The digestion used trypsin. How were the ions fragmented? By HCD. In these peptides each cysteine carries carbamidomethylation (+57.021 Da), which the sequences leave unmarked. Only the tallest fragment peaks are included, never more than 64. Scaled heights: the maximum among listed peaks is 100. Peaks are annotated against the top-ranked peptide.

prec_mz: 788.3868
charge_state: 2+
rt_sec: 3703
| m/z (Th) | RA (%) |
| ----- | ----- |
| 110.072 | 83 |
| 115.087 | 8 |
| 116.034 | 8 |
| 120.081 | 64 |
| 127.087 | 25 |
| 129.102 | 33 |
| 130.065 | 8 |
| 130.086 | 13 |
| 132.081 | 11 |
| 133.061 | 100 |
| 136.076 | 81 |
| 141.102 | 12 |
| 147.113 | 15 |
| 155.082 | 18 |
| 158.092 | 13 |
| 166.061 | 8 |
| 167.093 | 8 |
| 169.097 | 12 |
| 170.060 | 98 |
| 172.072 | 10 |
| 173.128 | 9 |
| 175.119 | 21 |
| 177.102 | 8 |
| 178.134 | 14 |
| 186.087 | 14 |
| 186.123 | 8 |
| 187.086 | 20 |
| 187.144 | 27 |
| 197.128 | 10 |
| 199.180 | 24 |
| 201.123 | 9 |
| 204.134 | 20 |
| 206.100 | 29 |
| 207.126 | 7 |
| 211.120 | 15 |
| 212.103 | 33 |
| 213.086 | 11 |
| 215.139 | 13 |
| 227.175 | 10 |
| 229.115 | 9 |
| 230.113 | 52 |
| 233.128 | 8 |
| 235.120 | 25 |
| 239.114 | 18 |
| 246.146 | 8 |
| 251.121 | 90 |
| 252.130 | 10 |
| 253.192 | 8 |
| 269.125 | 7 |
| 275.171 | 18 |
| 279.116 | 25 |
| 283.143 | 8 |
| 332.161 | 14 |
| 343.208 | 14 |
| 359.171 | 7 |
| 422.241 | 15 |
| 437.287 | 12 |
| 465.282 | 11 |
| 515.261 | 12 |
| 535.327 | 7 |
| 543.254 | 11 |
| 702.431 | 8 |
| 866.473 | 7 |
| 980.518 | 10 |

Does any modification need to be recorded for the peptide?
The answer is no.

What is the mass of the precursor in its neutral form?
1574.759 Da, obtained as 2 × (m/z − 1.00728).

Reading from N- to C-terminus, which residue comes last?
K (lysine).

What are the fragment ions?
y1 +K 147.113
y2 +G 204.134
y3 +A 275.171
y4 +F 422.241
y5 +L 535.327
y8 +PYA 866.473
y10 +GG 980.518
b2 +MF 279.116
y1-H2O 129.102
y1-NH3 130.086
y2-H2O 186.123
a2 251.121
int GPG 212.103
int GPGG 269.125
int PYA 332.161
int PGGPYA 543.254
imm. F 120.081
imm. Y 136.076

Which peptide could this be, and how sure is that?
MFYGPGGPYALFAGK
Assignment confidence: 0.99

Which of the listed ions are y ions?
y1, y2, y3, y4, y5, y8 and y10.

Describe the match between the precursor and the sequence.
Compared with the calculated m/z (788.3869), the error amounts to -0.1 ppm.

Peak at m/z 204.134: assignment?
At m/z 204.134: y2, corresponding to the last 2 residues (GK), charge 1+.

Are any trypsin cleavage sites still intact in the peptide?
No site was missed.